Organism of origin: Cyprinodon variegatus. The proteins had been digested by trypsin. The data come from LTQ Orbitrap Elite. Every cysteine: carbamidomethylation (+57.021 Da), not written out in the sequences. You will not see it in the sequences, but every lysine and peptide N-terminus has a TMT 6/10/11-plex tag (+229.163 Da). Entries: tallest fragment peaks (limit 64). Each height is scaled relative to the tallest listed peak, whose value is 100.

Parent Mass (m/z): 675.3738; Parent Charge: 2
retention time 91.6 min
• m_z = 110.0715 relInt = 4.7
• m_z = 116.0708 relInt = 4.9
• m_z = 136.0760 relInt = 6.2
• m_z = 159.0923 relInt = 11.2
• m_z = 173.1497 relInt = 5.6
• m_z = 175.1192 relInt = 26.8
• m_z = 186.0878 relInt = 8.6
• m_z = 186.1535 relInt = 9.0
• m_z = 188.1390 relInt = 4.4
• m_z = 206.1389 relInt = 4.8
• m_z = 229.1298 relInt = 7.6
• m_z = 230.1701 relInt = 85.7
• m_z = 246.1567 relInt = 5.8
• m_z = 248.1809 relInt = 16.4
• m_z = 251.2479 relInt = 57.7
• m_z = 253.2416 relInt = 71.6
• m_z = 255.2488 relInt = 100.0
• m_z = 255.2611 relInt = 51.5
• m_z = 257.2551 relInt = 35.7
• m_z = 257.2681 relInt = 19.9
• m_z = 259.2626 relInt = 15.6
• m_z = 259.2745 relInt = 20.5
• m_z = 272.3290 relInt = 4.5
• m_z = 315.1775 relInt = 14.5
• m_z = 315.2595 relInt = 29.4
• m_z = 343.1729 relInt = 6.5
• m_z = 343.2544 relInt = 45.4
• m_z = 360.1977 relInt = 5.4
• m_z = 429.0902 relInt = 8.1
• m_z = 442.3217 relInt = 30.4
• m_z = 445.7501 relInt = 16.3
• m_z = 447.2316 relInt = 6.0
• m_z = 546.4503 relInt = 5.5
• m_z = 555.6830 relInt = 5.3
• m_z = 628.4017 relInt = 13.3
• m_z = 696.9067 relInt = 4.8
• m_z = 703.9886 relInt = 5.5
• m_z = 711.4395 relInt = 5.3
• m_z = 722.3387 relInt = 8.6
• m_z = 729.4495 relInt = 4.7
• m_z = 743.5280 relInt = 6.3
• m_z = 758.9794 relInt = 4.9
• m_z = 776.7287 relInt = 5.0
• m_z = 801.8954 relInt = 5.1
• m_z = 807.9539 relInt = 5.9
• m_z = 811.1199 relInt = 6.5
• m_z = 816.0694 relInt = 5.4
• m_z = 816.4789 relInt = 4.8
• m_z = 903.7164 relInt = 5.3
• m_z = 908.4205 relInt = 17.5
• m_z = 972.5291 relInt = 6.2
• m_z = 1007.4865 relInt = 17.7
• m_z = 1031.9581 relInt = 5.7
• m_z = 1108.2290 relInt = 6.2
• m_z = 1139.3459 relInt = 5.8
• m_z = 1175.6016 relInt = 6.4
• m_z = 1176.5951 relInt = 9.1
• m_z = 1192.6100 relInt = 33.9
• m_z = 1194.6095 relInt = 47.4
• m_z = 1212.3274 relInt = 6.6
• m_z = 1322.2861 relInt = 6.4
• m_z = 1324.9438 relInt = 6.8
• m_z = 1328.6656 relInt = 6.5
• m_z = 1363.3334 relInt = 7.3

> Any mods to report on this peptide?
Modifications to report: none.

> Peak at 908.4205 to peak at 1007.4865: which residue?
The gap comes to 99.0660. The residue that fits is valine (V), residue mass 99.0684.

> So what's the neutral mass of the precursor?
Multiplying (m/z − 1.00728) by 2 gives a neutral mass of 1348.733 Da.

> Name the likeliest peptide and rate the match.
LVWTSSSNAR
ID confidence: firm, 99%

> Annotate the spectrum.
230.1701 intact tag; 343.2544 b1; 442.3217 b2; 315.2595 a1; 175.1192 y1; 1007.4865 y9; 908.4205 y8; 628.4017 b3; 159.0923 imm(W); 722.3387 y7; 229.1298 y2-NH3; 343.1729 y3-NH3; 972.5291 b7-H2O; 447.2316 y4; 246.1567 y2; 360.1977 y3; 711.4395 b4-H2O; 816.4789 b5; 729.4495 b4